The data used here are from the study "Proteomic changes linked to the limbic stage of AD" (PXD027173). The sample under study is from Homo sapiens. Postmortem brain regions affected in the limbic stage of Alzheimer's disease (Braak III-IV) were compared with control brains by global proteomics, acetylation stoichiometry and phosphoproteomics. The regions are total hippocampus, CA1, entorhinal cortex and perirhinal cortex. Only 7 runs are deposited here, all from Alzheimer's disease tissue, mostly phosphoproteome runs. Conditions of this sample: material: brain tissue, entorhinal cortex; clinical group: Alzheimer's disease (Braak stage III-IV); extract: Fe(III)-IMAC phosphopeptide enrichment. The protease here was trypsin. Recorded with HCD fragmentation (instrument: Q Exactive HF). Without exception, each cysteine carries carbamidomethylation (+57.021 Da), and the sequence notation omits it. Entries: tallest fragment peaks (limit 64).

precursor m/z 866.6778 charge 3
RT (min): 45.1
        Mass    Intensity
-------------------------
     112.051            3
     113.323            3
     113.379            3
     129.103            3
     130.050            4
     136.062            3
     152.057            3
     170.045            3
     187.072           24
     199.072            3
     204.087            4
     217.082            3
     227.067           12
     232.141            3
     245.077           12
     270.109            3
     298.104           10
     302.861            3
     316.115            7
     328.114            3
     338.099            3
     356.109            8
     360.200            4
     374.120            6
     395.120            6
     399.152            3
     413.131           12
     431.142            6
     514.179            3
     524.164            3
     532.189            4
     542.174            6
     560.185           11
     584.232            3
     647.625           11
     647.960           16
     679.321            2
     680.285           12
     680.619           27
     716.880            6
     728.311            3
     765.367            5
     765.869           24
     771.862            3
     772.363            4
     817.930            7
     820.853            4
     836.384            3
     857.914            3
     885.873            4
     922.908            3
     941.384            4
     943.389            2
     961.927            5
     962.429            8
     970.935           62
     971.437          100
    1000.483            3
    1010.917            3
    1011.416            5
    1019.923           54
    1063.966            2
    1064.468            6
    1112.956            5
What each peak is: y2 = 232.141 | y3 = 360.200 | y12(2+) = 728.311 | y14(2+) = 820.853 | y18(2+) = 1019.923 | y20(2+) = 1112.956 | b2 = 245.077 | b3 = 374.120 | b4 = 431.142 | b5 = 560.185 | y9-98 = 1000.483 | y12-98(2+) = 679.321 | y14-98(2+) = 771.862 | y15-98(2+) = 836.384 | y18-98(2+) = 970.935 | y18-18(2+) = 1010.917 | y18-17(2+) = 1011.416 | y20-98(2+) = 1063.966 | b2-18 = 227.067 | b3-18 = 356.109 | b4-18 = 413.131 | b5-18 = 542.174 | a2 = 217.082 | a5 = 532.189 | int PGD = 270.109 | int EGE-18 = 298.104 | int EGE = 316.115 | int EPGD = 399.152 | int PGDEGQ = 584.232 | y14-98(2+)+i = 772.363 | y18-98(2+)+i = 971.437 | y20-98(2+)+i = 1064.468
Best match: EDEGEPGDEGQLEDEGS[+79.9663]QEKQGR
P(correct): 90%
Lower-ranked matches: none
PTMs: phosphorylation on S17 | Elemental formula: C98H153N30O51P | Share of listed intensity explained: 64% | Cleavages seen: 8 of 22 | Organism: Homo sapiens | Order not fixed by the main ion series: E1-D2, P6-E9, G10-Q11, L12-K20, G22-R23